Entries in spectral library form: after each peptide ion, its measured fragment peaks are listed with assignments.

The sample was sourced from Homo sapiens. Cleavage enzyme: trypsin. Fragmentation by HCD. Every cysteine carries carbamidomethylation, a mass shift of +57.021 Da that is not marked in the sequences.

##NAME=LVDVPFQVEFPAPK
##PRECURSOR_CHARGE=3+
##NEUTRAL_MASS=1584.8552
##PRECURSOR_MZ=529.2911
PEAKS
244.165   100 "y2"
120.081   88 "imm F"
412.255   79 "y4"
787.433   65 "y7"
328.186   60 "b3"
185.165   52 "a2"
688.365   51 "y6"
559.323   50 "y5"
373.186   48 "internal PFQ"
524.308   37 "b5"
427.255   35 "b4"
217.133   29 "internal PF-CO"
245.128   29 "internal PF"
399.259   26 "a4"
425.238   25
213.159   25 "b2"
898.467   22 "y8-NH3"
201.123   21 "internal VE-CO"
187.107   18 "internal VD-CO"
226.155   17 "y2-H2O"
915.491   16 "y8"
670.355   14 "y6-H2O"
229.118   13 "internal VE"
315.203   13 "y3"
262.154   12
496.313   11 "a5"
580.310   11 "y10 2+"
572.305   11
671.367   10
449.244   10 "y8-H2O 2+"
129.102   9 "y1-H2O"
276.134   8 "internal FQ"
147.113   8 "y1"
472.254   8 "internal VPFQ"
169.097   7 "internal PA"
831.440   6
356.160   6
211.144   6
1062.561   6 "y9"
183.113   6
526.306   6
316.165   6 "internal FPA"
277.116   6 "internal EF"
700.365   6
1159.614   6 "y10"
312.154   6 "internal DVP"
799.434   6 "b7"
215.102   5 "internal VD"
601.297   5 "internal PFQVE"
206.631   5 "y4 2+"
376.185   5 "internal VEF"
340.149   5
571.797   4 "y10-NH3 2+"
430.233   4
487.218   4
439.217   4
541.317   4
379.234   4
584.273   4
183.149   4
310.212   4
473.244   4
897.481   4 "y8-H2O"
249.122   4 "internal EF-CO"
459.222   4 "internal DVPF"
231.112   3
141.102   3 "internal PA-CO"
544.269   3
585.347   3
165.102   3
345.193   3
555.296   3
457.283   3
554.297   3
200.139   3
654.333   3
129.066   3
748.368   3 "internal PFQVEF"
587.281   3
336.191   3
358.214   3
314.174   3
407.228   3
130.086   3 "y1-NH3"
1027.532   3
344.704   3
211.108   2 "internal VE-H2O"
557.793   2
455.228   2
402.159   2
357.175   2 "internal QVE"
444.260   2
259.107   2 "internal EF-H2O"
445.208   2 "internal EFPA"
310.176   2 "b3-H2O"
627.349   2
486.271   2
643.382   2
1003.541   2
116.071   2
END
How sure: very strong, 99%

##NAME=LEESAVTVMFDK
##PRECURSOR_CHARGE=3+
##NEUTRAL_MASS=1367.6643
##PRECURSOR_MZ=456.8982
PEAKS
540.251   100 "y4"
173.129   77 "internal VT-CO"
409.210   74 "y3"
262.141   67 "y2"
147.114   61 "y1"
201.124   51 "internal VT"
740.369   48 "y6"
129.103   45 "y1-H2O"
243.135   43 "b2"
801.511   37
639.320   36 "y5"
120.082   36 "imm F"
215.140   33 "a2"
130.087   32 "y1-NH3"
102.056   26 "imm E"
104.054   26 "imm M"
714.479   25
173.093   20
530.249   19 "b5"
251.123   18 "internal MF-CO"
615.413   17
372.179   15 "b3"
502.324   14
259.094   13 "internal EE"
383.195   13
155.119   13
394.146   13 "internal MFD"
244.130   13 "y2-H2O"
136.076   13
399.153   12
270.109   12 "internal ESA-H2O"
288.119   12 "internal ESA"
328.115   12 "internal EES-H2O"
389.241   12
512.238   12 "b5-H2O"
258.146   11 "internal SAV"
203.122   11 "internal VM-CO"
201.088   11
226.120   10
231.117   10 "internal VM"
502.250   10 "a5"
356.680   10
217.083   9 "internal ES"
682.389   9
130.066   9
279.117   9 "internal MF"
199.071   9 "internal ES-H2O"
245.078   8
341.182   8
183.113   8 "internal VT-H2O"
381.144   8
346.127   8 "internal EES"
254.151   8 "internal AVT-H2O"
247.075   8
155.082   8
159.077   8 "internal SA"
213.161   7
272.162   7 "internal AVT"
432.247   7
459.210   7 "b4"
276.158   7
185.165   7
241.083   7 "internal EE-H2O"
197.129   7
401.205   7
332.166   7 "internal TVM"
310.105   6
569.303   6
282.182   6
417.163   6 "internal EESA"
227.176   6
159.092   6
199.181   4
231.097   4 "internal EE-CO"
110.072   4
441.206   4
485.232   4
641.318   4
712.351   4 "b7-H2O"
143.118   4
411.220   4 "y7-H2O 2+"
233.166   4
391.198   4 "y3-H2O"
613.284   4
495.211   3
263.103   3 "internal FD"
240.135   3 "internal SAV-H2O"
169.134   3
355.199   3
452.216   3
167.083   3
157.133   3
260.198   3
224.104   3
586.298   3
262.168   3
359.196   3 "internal SAVT"
206.099   3
821.424   3 "y7-H2O"
520.279   3
END
How sure: very strong, 99%